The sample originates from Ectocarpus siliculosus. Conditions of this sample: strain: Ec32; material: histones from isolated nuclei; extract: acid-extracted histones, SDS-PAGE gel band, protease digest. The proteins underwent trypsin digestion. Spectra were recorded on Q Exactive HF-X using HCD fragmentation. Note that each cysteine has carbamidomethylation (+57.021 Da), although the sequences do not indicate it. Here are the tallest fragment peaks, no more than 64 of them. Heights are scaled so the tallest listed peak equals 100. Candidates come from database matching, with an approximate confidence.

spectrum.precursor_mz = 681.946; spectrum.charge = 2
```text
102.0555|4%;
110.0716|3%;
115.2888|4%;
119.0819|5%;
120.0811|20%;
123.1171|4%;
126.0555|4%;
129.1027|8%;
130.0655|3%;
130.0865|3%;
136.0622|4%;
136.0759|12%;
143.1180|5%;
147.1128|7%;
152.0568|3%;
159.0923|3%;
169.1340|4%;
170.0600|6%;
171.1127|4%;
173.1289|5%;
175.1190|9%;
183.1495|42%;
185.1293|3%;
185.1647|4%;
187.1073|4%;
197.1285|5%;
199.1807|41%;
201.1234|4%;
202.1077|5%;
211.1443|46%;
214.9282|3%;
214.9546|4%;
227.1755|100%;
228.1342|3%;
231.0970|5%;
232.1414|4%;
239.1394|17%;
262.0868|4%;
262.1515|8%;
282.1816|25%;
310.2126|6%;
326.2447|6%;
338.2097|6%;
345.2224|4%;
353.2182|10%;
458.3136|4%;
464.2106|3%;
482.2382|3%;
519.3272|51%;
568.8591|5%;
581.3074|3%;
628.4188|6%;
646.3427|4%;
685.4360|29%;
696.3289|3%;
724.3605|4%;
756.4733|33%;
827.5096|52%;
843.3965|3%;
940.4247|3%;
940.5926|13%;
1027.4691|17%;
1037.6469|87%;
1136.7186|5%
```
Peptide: LLVPLAAGGLIIGR
Match confidence: confident
PTMs: none
Formula: C64H115N17O15
Theoretical neutral mass: 1361.8759 Da
Matched intensity: 75%
Bond coverage: 11 of 13
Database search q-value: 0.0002
Protein match: K Homology domain-containing protein (Esi_0164_0056, D7FM83)
Species: Ectocarpus siliculosus
Order not shown by the fragments: G9-L10
Peak assignments: 227.1755 (b2) | 1037.6469 (y11) | 827.5096 (y9) | 519.3272 (y11 2+) | 211.1443 (internal PL) | 183.1495 (internal PL-CO) | 199.1807 (a2) | 756.4733 (y8) | 685.4360 (y7) | 282.1816 (internal PLA) | 940.5926 (y10) | 353.2182 (internal PLAA) | 175.1190 (y1) | 326.2447 (b3) | 628.4188 (y6) | 310.2126 (internal LVP) | 568.8591 (y12 2+) | 1136.7186 (y12) | 143.1180 (internal GL-CO) | 197.1285 (internal VP) | 169.1340 (internal VP-CO) | 345.2224 (y3) | 232.1414 (y2) | 458.3136 (y4) | 171.1127 (internal GL) | 185.1293 (internal LA) | 228.1342 (internal GGL)